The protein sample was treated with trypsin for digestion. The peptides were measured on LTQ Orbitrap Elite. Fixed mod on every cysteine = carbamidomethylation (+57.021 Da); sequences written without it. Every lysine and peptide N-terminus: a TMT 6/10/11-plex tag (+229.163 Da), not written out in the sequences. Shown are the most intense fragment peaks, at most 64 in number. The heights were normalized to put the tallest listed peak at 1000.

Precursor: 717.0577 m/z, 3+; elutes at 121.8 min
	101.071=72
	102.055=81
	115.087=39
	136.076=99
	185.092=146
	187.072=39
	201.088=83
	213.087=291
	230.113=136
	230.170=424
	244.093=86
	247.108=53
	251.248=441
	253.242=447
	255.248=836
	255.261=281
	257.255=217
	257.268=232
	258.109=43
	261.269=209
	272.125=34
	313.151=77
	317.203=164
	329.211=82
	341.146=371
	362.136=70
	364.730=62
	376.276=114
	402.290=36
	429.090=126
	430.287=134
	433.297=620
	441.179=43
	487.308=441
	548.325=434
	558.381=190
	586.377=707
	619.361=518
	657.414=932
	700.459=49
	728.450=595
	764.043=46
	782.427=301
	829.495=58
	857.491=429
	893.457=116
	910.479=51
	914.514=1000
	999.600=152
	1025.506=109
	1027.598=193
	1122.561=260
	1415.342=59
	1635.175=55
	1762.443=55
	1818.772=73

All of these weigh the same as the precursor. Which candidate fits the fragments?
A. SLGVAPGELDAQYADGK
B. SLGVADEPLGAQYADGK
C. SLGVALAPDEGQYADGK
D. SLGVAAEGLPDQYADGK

SLGVAAEGLPDQYADGK, candidate D. b and y ions matched to peaks: 11 for A, 11 for B, 11 for C and 17 for D.

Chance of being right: 0.99
Ions assigned:
376.276	y1
433.297	y2
548.325	y3
619.361	y4
782.427	y5
910.479	y6
1025.506	y7
1122.561	y8
317.203	b1
430.287	b2
487.308	b3
586.377	b4
657.414	b5
728.450	b6
857.491	b7
914.514	b8
1027.598	b9
893.457	y6-NH3
402.290	a2
558.381	a4
700.459	a6
829.495	a7
999.600	a9
185.092	internal-PD-CO
187.072	internal-EG
201.088	internal-AE
213.087	internal-PD
244.093	internal-DQ
258.109	internal-AEG
272.125	internal-AAE
341.146	internal-PDQ
101.071	imm Q
102.055	imm E
136.076	imm Y
230.170	whole tag